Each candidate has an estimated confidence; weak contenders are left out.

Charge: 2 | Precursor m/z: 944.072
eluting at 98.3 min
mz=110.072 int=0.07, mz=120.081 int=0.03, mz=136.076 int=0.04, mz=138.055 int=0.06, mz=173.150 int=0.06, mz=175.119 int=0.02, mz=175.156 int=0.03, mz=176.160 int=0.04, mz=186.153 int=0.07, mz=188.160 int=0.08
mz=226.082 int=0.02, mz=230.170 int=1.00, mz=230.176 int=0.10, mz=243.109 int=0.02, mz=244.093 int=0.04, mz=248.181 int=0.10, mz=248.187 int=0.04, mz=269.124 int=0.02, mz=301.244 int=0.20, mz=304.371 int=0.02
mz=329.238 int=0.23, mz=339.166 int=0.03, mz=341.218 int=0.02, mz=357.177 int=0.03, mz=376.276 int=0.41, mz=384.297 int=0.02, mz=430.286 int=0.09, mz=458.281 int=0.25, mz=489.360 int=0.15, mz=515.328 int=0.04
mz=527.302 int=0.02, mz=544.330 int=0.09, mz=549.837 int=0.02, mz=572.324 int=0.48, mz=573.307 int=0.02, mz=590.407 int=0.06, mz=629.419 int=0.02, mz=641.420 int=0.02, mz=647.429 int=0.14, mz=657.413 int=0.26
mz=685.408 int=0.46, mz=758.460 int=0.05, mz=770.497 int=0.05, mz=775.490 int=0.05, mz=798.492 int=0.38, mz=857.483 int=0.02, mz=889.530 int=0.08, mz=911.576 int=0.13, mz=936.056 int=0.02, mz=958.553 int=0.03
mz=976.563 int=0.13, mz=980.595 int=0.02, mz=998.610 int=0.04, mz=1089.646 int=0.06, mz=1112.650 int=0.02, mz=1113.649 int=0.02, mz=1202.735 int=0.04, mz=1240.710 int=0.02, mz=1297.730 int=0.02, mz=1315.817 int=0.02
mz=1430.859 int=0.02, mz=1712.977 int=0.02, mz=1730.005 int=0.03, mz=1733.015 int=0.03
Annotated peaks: {"y1 +K(tmt)": 376.28, "y2 +I": 489.36, "y3 +T": 590.41, "y4 +G": 647.43, "y5 +Q": 775.49, "y6 +N": 889.53, "y7 +S": 976.56, "y8 +L": 1089.65, "y9 +L": 1202.74, "y10 +L": 1315.82, "b1 +(tmt)-V": 329.24, "b2 +E": 458.28, "b3 +N": 572.32, "b4 +L": 685.41, "b5 +L": 798.49, "b6 +L": 911.58, "b7 +S": 998.61, "b8 +N": 1112.65, "b9 +Q": 1240.71, "b10 +G": 1297.73, "y4-H2O": 629.42, "y5-NH3": 758.46, "y7-H2O": 958.55, "b7-H2O": 980.60, "a1": 301.24, "a2": 430.29, "a3": 544.33, "a4": 657.41, "a5": 770.50, "int. EN-H2O": 226.08, "int. NQ": 243.11, "int. EN": 244.09, "int. ENL-H2O": 339.17, "int. NLL": 341.22, "int. ENL": 357.18, "whole tag": 230.17, "b8 M+1": 1113.65}
Likeliest peptide: (tmt)-VENLLLSNQGTIK(tmt)
Probability: 99%
Molecular formula: C78[13C]8H149N19[15N]2O25 | Calculated mass: 1886.1243 Da | Explained intensity: 83% | Cleavages seen: 12 of 12 | Taxon: Homo sapiens | Precursor neutral mass: 1886.129 Da | Order not fixed by the main ion series: none

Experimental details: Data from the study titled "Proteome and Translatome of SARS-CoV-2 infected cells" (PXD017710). The specimen is from Homo sapiens. Recorded for this sample: run type: fraction series; material: cells; fraction: 6. Proteolysis was carried out with trypsin. Spectra were recorded on Q Exactive HF using HCD fragmentation.